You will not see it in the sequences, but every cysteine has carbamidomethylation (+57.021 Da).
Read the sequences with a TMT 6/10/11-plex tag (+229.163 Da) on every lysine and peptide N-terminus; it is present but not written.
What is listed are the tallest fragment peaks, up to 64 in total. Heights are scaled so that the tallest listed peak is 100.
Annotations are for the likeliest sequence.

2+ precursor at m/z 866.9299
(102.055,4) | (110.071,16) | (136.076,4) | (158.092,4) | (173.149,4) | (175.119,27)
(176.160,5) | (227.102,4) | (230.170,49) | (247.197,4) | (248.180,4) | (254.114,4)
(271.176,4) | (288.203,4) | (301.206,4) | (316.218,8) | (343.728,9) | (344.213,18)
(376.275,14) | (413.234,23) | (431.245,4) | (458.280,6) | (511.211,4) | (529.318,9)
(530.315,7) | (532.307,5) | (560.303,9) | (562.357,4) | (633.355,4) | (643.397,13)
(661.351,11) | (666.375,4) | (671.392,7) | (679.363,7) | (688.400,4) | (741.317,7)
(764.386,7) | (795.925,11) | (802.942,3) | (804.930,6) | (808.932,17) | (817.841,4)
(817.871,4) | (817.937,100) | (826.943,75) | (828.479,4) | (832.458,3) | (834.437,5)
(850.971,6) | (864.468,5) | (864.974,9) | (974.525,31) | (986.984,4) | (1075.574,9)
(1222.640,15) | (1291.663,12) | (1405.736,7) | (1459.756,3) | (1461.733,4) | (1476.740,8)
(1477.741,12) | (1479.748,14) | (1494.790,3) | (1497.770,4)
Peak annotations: {"y1-NH3": 158.092, "y1": 175.119, "intact tag": 230.170, "y2-NH3": 271.176, "y2": 288.203, "a1": 316.218, "b1": 344.213, "b2-H3PO4": 413.234, "b2": 511.211, "b3-H3PO4": 560.303, "b4-H3PO4": 661.351, "b4-H2O": 741.317, "y7": 764.386, "prec-H3PO4++": 817.937, "y9": 974.525, "y10": 1075.574, "y11": 1222.640, "y12-H3PO4": 1291.663}
Ranking:
1. NS[+79.9663]FTPLSSSNTIR (confidence 99%)
PTMs: phosphorylation on S2
Calculated monoisotopic mass: 1731.8396 Da
Bond coverage: 7 of 12
From protein: 6-phosphofructo-2-kinase/fructose-2,6-bisphosphatase 2 (Pfkfb2, Q9JJH5)
Protein positions: 468-480
Species: Rattus norvegicus
Stretches of unproven order: P5-L6, S7-T11

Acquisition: The specimen is from Rattus norvegicus. The study asks how glucose stimulation changes protein phosphorylation and kinase activity over time in insulin-secreting rat beta-cells. INS-1E cells were exposed to high glucose (16.7 mM) or kept at low glucose (2.5 mM) for 5, 30 and 60 min. Samples were TMT10plex-multiplexed, so each run holds several conditions, and both phospho-enriched and non-enriched fractions were analysed. Experimental condition: strain: INS-1E; material: cell lysate; medium: Krebs-Ringer bicarbonate HEPES buffer; extract: TiO2 phosphopeptide-enriched; multiplexed conditions: high glucose 16.7 mM and low glucose 2.5 mM at 5, 30 and 60 min. Enzyme: trypsin. These spectra were measured on LTQ Orbitrap Elite.